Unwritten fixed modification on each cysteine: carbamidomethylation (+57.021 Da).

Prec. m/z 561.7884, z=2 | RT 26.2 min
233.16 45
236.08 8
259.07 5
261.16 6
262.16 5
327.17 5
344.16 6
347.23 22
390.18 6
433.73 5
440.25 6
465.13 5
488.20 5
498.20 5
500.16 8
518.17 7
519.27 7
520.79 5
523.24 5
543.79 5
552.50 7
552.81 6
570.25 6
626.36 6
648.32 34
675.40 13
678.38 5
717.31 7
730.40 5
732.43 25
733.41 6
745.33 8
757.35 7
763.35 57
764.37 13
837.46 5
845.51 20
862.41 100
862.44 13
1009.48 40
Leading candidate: LFVDEGDTVK [very strong, 99%]
Molecular formula: C50H79N11O18 | Calculated monoisotopic mass: 1121.5605 Da | Matched intensity: 58% | Bonds covered: 6 of 9 | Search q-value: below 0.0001 | Order not fixed by the main ion series: G6-D7, T8-K10
Fragment ions: 347.23 y3 +TVK | 519.27 y5 +GD | 648.32 y6 +E | 763.35 y7 +D | 862.41 y8 +V | 1009.48 y9 +F | 261.16 b2 +LF | 745.33 y7-H2O | 233.16 a2

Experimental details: Source organism: Brucella abortus. Sample conditions: material: cell lysate; extract: Strep-tag affinity pull-down of MpcA (MagStrep XT beads). Digest: trypsin. Measured on timsTOF Pro.